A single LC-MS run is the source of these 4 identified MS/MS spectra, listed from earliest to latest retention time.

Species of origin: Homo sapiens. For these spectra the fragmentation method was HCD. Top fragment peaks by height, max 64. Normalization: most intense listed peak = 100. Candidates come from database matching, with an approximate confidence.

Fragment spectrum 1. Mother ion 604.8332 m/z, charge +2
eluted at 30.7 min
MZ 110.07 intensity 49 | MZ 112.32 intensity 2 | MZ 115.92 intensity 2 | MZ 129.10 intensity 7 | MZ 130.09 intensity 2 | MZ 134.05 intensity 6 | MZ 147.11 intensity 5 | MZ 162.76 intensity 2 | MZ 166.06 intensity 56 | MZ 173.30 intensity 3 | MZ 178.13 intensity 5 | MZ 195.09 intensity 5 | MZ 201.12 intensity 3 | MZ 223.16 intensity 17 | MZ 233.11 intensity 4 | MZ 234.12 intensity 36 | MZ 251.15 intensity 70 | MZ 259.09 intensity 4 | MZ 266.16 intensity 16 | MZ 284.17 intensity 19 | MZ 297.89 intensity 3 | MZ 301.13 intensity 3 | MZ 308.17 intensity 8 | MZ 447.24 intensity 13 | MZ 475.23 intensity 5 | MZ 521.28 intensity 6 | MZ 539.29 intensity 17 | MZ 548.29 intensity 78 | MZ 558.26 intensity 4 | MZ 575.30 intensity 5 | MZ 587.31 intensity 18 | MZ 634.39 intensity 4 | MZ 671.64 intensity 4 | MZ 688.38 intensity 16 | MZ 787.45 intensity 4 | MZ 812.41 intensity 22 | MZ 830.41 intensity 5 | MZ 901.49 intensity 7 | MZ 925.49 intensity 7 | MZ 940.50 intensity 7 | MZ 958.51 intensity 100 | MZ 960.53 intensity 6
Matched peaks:
- y1 +K, 147.11
- y2 +H, 284.17
- y3 +Y, 447.24
- y4 +Q, 575.30
- y5 +L, 688.38
- y6 +V, 787.45
- y7 +N, 901.49
- y8 +G, 958.51
- y9^2 +H, 548.29
- b2 +IH, 251.15
- b3 +G, 308.17
- b5 +NV, 521.28
- b8 +LQY, 925.49
- y1-18, 129.10
- y1-17, 130.09
- y2-18, 266.16
- y4-17, 558.26
- a2, 223.16
- HG internal, 195.09
- YH internal, 301.13
- imm H, 110.07
Candidate: IHGNVLQYHK 0.99
PTMs: none; Molecular formula: C55H85N17O14; Order not fixed by the main ion series: none

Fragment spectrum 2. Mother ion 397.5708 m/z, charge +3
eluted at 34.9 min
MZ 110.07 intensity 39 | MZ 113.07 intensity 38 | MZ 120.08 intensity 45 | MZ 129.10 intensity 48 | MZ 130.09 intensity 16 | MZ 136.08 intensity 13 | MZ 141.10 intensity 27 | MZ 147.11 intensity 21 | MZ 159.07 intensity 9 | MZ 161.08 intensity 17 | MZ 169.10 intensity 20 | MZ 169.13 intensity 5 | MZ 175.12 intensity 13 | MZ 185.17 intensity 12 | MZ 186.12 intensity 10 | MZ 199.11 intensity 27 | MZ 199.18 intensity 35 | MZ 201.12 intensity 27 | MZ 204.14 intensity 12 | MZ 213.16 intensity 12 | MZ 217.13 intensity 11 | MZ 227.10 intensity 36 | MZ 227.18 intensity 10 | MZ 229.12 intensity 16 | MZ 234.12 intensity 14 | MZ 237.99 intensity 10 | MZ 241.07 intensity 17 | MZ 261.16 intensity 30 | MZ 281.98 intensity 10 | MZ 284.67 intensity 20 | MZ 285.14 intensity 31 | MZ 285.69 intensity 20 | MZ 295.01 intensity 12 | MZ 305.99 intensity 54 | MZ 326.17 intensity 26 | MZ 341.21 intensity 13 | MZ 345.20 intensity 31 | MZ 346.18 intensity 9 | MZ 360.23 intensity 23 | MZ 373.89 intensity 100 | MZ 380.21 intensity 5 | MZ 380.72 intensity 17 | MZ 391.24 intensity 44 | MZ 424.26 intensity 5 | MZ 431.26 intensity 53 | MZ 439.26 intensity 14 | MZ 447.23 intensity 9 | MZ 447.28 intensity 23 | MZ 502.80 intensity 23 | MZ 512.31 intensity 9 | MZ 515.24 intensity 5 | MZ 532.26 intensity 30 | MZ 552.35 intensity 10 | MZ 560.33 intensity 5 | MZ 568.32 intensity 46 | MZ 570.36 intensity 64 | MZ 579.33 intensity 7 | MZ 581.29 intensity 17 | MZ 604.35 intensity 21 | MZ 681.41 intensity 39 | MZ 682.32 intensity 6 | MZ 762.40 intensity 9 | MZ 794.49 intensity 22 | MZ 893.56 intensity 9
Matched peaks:
- y1 +K, 147.11
- y2 +G, 204.14
- y3 +G, 261.16
- y4 +V, 360.23
- y5 +A, 431.26
- y6 +H, 568.32
- y6^2, 284.67
- y7 +L, 681.41
- y7^2, 341.21
- y8 +I, 794.49
- y9 +V, 893.56
- y9^2, 447.28
- y11^2 +PE, 560.33
- y11^3, 373.89
- b2 +AP, 169.10
- b7^2, 380.72
- y1-18, 129.10
- y1-17, 130.09
- y2-18, 186.12
- y10-18^2, 502.80
- a2, 141.10
- PEV internal, 326.17
- PEVI internal, 439.26
- PEVIL internal, 552.35
- imm H, 110.07
Candidate: APEVILHAVGGK 0.99
PTMs: none; Molecular formula: C54H91N15O15; Order not fixed by the main ion series: none

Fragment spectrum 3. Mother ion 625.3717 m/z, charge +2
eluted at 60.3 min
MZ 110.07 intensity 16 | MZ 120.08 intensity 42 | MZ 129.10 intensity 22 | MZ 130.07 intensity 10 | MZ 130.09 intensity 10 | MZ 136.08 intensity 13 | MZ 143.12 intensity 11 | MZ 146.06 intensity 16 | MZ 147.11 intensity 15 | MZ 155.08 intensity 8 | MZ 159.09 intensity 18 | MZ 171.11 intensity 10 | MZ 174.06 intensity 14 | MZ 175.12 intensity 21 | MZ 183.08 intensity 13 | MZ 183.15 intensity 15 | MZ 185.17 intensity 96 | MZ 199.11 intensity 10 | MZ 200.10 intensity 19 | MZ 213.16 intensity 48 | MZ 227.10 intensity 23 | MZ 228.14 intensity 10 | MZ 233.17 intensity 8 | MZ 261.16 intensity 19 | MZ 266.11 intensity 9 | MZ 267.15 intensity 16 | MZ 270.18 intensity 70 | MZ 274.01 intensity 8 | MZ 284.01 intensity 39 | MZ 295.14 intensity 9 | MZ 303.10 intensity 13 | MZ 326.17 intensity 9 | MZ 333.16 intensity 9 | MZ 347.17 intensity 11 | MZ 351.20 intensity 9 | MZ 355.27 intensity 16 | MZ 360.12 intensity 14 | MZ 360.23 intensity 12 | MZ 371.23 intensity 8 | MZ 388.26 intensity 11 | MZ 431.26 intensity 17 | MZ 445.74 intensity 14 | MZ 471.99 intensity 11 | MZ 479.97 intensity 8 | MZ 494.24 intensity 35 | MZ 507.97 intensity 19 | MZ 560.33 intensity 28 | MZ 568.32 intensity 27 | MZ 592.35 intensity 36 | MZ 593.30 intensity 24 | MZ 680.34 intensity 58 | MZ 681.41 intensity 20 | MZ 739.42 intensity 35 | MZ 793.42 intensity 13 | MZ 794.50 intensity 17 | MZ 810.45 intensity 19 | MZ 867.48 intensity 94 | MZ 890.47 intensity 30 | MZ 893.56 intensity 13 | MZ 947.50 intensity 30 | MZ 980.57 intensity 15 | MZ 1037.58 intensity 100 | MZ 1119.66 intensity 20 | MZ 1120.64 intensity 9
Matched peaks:
- y1 +K, 147.11
- y3 +QL, 388.26
- y5 +GF, 592.35
- y6 +F, 739.42
- y7 +A, 810.45
- y8 +G, 867.48
- y10 +GL, 1037.58
- b2 +VL, 213.16
- b3 +G, 270.18
- y1-18, 129.10
- y1-17, 130.09
- y3-17, 371.23
- y7-17, 793.42
- a2, 185.17
- LG-28 internal, 143.12
- LG internal, 171.11
- GLG internal, 228.14
- GFQ internal, 333.16
- imm F, 120.08
Candidate: VLGLGAFGFQLK 0.99
PTMs: none; Molecular formula: C61H96N14O14; Order not fixed by the main ion series: V1-L2, G8-F9, Q10-L11

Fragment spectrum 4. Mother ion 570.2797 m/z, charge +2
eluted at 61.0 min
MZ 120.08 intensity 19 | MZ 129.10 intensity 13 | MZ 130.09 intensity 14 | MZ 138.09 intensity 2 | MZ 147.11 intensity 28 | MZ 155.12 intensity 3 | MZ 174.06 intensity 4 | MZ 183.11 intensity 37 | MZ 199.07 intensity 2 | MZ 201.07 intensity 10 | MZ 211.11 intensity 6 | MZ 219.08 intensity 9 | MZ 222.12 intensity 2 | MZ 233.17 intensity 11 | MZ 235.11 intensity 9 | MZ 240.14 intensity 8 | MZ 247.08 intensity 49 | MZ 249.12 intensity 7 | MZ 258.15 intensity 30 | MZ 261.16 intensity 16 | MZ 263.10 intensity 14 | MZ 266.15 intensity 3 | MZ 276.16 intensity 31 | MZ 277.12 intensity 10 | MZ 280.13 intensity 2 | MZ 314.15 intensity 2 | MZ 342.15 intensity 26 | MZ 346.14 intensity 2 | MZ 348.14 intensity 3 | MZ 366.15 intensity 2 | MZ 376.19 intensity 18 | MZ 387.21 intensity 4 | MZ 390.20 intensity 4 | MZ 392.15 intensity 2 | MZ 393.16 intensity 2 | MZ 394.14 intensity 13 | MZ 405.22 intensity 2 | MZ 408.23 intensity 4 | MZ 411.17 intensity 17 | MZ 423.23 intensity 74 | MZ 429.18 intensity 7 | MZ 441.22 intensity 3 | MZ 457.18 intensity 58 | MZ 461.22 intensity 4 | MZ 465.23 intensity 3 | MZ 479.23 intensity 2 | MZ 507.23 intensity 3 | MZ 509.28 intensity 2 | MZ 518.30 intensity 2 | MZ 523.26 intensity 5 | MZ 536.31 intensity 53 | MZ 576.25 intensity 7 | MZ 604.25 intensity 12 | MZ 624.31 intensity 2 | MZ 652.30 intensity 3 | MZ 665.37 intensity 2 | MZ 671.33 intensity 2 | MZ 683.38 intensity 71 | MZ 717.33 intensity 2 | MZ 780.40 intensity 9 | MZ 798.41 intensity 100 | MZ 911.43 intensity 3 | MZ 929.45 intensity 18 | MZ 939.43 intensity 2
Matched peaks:
- y1 +K, 147.11
- y2 +E, 276.16
- y3 +F, 423.23
- y4 +L, 536.31
- y5 +F, 683.38
- y6 +D, 798.41
- y7 +M, 929.45
- y7^2, 465.23
- b2 +[-17.0265]-QV, 211.11
- b3 +M, 342.15
- b4 +D, 457.18
- b5 +F, 604.25
- b6 +L, 717.33
- y1-18, 129.10
- y1-17, 130.09
- y2-18, 258.15
- y3-18, 405.22
- y4-18, 518.30
- y5-18, 665.37
- y6-18, 780.40
- y7-18, 911.43
- a2, 183.11
- a3, 314.15
- a4, 429.18
- a5, 576.25
- MD-28 internal, 219.08
- FL-28 internal, 233.17
- DF-28 internal, 235.11
- MD internal, 247.08
- FE-28 internal, 249.12
- FL internal, 261.16
- DF internal, 263.10
- FE internal, 277.12
- VMD internal, 346.14
- DFL internal, 376.19
- LFE internal, 390.20
- MDF internal, 394.14
- FLF internal, 408.23
- MDFL internal, 507.23
- DFLF internal, 523.26
- imm F, 120.08
Candidate: [-17.0265]-QVMDFLFEK 0.99
PTMs: cyclisation to pyroglutamate on the N-terminus; Molecular formula: C54H78N10O15S; Order not fixed by the main ion series: Q1-V2